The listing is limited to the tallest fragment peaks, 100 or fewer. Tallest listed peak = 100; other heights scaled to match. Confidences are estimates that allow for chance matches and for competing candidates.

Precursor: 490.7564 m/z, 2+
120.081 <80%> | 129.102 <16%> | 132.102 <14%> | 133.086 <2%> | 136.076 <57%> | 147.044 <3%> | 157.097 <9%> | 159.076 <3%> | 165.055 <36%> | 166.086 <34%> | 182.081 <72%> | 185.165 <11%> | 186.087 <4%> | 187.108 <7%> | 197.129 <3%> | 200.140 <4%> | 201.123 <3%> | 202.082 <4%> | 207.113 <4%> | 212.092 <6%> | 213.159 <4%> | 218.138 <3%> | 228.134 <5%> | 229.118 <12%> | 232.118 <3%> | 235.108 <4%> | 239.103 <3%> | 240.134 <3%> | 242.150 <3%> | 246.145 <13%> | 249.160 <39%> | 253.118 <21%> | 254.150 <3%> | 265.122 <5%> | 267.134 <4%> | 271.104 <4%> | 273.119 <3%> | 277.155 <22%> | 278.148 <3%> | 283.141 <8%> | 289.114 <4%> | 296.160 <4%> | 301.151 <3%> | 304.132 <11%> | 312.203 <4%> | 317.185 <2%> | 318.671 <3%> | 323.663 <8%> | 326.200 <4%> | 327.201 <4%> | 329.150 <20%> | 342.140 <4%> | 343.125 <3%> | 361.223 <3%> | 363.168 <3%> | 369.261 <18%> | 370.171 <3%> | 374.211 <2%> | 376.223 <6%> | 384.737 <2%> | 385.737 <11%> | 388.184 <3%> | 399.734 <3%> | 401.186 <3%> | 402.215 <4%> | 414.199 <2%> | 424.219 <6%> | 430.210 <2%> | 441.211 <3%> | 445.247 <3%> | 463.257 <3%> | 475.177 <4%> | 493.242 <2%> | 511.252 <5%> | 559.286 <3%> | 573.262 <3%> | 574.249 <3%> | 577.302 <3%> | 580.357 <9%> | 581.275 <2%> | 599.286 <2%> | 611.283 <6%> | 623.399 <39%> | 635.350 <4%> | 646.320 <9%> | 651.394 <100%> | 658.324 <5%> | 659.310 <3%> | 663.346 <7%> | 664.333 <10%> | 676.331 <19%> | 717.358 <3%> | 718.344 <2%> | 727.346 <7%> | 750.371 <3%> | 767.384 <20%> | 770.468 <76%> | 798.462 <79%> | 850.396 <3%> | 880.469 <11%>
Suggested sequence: YIVSNSANL, 99%
Modifications: none
Calculated mass: 979.4975 Da
Error: +0.8 ppm
Matched intensity: 18%
Bonds covered: 7 of 8
Taxon: Homo sapiens
Observed mass: 979.498 Da
Order taken from the database: Y1-I2
Identified fragments: 132.10 (y1); 136.08 (imm(Y)); 228.13 (y2-H2O); 229.12 (y2-NH3); 246.15 (y2); 249.16 (a2); 277.16 (b2); 317.19 (y3); 376.22 (b3); 445.25 (b4-H2O); 463.26 (b4); 559.29 (b5-H2O); 577.30 (b5); 646.32 (b6-H2O); 664.33 (b6); 717.36 (b7-H2O); 718.34 (b7-NH3)
Likely co-fragmented peptide: VLRPGGAFY, charge 2, m/z 490.27; its peaks: 182.08 (y1); 213.16 (b2); 329.15 (y2); 369.26 (b3); 580.36 (b6); 611.28 (y6); 651.39 (b7); 767.38 (y7); 798.46 (b8); 880.47 (y8)

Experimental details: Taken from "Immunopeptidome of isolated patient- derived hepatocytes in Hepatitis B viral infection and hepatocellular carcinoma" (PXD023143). Species of origin: Homo sapiens. Recorded for this sample: extract: HLA-I bound peptides (immunoprecipitation). The peptides were not produced by a protease digestion step. Recorded with HCD fragmentation (instrument: Orbitrap Fusion Lumos).